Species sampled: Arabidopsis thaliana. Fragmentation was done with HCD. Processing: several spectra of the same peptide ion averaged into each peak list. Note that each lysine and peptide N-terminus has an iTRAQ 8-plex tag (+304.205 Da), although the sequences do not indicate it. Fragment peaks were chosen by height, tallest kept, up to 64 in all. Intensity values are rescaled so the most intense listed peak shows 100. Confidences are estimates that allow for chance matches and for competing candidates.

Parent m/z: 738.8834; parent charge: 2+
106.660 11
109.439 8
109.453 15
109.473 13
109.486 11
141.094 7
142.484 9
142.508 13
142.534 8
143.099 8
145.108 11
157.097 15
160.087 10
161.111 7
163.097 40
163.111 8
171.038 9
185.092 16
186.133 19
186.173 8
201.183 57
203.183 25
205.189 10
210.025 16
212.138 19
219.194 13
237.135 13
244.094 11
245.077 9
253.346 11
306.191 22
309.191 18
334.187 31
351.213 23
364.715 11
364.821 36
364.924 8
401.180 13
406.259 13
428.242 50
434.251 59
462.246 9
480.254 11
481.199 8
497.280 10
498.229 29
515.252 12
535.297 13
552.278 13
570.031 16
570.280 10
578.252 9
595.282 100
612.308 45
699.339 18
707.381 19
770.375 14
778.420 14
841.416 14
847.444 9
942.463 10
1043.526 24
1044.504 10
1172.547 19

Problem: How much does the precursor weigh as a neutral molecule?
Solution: Neutral mass = 2 × (m/z − 1.00728) = 1475.752 Da.

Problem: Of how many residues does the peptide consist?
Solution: Its length is 11 residues.

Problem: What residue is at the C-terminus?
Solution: Aspartate (D)

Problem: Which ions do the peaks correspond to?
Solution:
ion	m/z
y5-NH3	595.282
b1	434.251
y5	612.308
y4-NH3	498.229
y10	1043.526
int(PPR)	351.213
b4	707.381
y6	699.339
y8	841.416
b5	778.420
y7	770.375
y3-NH3	401.180
b2	535.297
a1	406.259
y4	515.252
y2-H2O	244.094
y9	942.463
y2-NH3	245.077
b6-H2O	847.444

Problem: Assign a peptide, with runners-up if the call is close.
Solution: ETTAASPPRQD
Confidence: 99%

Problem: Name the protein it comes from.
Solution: Sec-independent protein translocase protein TATB, chloroplastic (TATB, Q9XH75), residues 250 to 260.

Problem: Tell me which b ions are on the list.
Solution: b1, b2, b4 and b5.